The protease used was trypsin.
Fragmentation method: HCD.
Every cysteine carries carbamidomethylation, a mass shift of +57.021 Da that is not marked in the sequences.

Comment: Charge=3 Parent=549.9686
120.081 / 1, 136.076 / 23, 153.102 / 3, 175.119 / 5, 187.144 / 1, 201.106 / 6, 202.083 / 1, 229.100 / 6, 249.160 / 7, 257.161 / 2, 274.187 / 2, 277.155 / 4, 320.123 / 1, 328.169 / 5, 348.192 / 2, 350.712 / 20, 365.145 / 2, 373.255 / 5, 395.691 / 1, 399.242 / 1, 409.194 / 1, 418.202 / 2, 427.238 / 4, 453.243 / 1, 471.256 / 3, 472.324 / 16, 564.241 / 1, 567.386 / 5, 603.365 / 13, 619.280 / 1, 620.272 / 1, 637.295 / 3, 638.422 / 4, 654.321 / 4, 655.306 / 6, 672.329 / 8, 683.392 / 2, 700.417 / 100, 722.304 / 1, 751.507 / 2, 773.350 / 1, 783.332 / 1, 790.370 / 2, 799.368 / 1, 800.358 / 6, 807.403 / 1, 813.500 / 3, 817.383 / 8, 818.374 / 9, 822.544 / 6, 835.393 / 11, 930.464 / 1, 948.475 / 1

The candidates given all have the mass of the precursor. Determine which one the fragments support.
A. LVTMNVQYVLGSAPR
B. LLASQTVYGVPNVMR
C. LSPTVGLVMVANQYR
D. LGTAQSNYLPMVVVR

Candidate D: LGTAQSNYLPMVVVR. How many b and y ions does each candidate match? 1 for A, 1 for B, 1 for C and 12 for D.

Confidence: 99%
Assignments: immonium Y (136.076), b2-H2O (153.102), y1 (175.119), int(PM-CO) (201.106), int(SN) (202.083), int(PM) (229.100), int(YL-CO) (249.160), y2-NH3 (257.161), y2 (274.187), int(YL) (277.155), int(PMV) (328.169), y6^2 (350.712), int(SNY) (365.145), y3 (373.255), int(PMVV) (427.238), b5-H2O (453.243), b5 (471.256), y4 (472.324), y5 (603.365), b7-H2O (654.321), b7-NH3 (655.306), b7 (672.329), y6-NH3 (683.392), y6 (700.417), a8 (807.403), y7 (813.500), b8-H2O (817.383), b8-NH3 (818.374), b8 (835.393), b9-H2O (930.464), b9 (948.475)